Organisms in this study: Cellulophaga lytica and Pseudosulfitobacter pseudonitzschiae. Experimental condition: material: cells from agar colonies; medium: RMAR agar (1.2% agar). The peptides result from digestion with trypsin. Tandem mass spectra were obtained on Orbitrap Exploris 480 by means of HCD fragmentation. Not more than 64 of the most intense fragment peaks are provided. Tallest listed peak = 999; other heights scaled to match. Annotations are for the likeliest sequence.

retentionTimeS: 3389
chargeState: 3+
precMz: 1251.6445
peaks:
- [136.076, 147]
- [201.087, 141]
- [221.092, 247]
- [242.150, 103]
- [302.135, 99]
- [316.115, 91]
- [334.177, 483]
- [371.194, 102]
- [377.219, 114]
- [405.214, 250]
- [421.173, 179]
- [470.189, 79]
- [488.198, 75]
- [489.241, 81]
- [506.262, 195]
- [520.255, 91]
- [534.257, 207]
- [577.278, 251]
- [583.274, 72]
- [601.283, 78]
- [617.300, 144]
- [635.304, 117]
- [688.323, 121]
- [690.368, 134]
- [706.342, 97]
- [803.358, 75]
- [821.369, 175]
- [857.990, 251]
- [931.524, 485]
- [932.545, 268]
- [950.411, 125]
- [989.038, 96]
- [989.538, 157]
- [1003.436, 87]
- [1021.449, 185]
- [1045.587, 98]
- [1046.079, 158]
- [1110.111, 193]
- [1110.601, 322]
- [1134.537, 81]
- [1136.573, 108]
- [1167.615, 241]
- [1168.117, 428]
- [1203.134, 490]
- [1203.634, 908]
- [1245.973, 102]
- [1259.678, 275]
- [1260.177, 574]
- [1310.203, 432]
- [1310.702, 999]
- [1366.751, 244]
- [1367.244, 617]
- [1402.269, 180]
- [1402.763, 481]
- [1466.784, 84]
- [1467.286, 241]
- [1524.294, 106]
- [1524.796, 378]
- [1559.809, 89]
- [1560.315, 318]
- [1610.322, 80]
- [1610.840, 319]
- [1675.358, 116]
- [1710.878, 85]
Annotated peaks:
| m/z | ion |
|---|---|
| 520.255 | y5 |
| 577.278 | y6 +G |
| 690.368 | y7 +L |
| 1136.573 | y11 |
| 857.990 | y16++ |
| 931.524 | y17++ +F |
| 989.038 | y18++ +D |
| 1045.587 | y19++ +L |
| 1110.111 | y20++ +E |
| 1167.615 | y21++ +D |
| 1203.134 | y22++ +A |
| 1259.678 | y23++ +L |
| 1310.203 | y24++ +T |
| 1366.751 | y25++ +L |
| 1402.269 | y26++ +A |
| 1466.784 | y27++ +E |
| 1524.294 | y28++ +D |
| 1559.809 | y29++ +A |
| 1610.322 | y30++ +T |
| 221.092 | b2 +YG |
| 334.177 | b3 +I |
| 405.214 | b4 +A |
| 534.257 | b5 +E |
| 635.304 | b6 +T |
| 706.342 | b7 +A |
| 821.369 | b8 +D |
| 950.411 | b9 +E |
| 1021.449 | b10 +A |
| 1134.537 | b11 +L |
| 617.300 | b6-H2O |
| 688.323 | b7-H2O |
| 803.358 | b8-H2O |
| 1003.436 | b10-H2O |
| 377.219 | a4 |
| 506.262 | a5 |
| 1245.973 | p-NH3+++ |
| 201.087 | internal AE |
| 242.150 | internal GIA |
| 302.135 | internal AET |
| 316.115 | internal ADE |
| 371.194 | internal GIAE |
| 136.076 | Y immonium |
| 989.538 | y18++ iso1 |
| 1046.079 | y19++ iso1 |
| 1168.117 | y21++ iso1 |
| 1203.634 | y22++ iso1 |
| 1260.177 | y23++ iso1 |
| 1310.702 | y24++ iso1 |
| 1367.244 | y25++ iso1 |
| 1402.763 | y26++ iso1 |
| 1467.286 | y27++ iso1 |
| 1560.315 | y29++ iso1 |
Proposed sequence: YGIAETADEALTLADELDFPLLVRPSYVLGGQGMK
ID confidence: 0.99
Modifications: none
Formula: C169H266N40O54S
Mass error: +2.6 ppm
Share of listed intensity explained: 86%
Bonds covered: 22 of 34
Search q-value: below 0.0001
Neutral mass: 3751.912 Da
Order not fixed by the main ion series: Y1-G2, P20-R24, P25-V28, G31-K35